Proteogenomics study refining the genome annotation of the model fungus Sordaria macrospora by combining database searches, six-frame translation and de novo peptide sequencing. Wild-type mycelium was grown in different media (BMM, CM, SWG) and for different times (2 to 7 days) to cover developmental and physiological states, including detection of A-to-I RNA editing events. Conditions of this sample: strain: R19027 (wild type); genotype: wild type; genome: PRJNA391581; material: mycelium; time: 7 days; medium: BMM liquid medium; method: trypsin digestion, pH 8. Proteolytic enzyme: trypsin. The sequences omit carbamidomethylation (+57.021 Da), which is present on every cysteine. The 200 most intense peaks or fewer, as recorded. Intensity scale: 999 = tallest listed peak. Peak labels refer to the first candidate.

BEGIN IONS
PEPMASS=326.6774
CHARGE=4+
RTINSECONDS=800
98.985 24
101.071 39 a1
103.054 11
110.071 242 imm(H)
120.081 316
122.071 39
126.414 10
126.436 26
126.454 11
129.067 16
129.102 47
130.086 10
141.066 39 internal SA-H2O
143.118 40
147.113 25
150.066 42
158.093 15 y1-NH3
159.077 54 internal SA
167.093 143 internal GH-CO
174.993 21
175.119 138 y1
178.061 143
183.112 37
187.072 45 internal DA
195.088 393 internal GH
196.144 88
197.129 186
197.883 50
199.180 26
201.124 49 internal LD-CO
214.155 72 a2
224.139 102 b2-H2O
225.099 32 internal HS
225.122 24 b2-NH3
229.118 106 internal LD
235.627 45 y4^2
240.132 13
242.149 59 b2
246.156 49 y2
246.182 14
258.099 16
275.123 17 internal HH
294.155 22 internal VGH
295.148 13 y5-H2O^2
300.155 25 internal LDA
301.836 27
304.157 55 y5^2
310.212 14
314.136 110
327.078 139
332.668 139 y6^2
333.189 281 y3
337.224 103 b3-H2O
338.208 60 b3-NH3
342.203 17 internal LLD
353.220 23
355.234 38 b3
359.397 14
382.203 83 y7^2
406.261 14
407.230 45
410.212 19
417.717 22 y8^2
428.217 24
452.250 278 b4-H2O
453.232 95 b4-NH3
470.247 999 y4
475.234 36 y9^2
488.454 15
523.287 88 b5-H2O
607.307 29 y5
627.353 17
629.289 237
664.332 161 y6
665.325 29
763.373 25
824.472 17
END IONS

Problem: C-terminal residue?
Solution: R = arginine.

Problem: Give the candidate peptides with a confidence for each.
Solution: QLLDAVGHHSAR - confident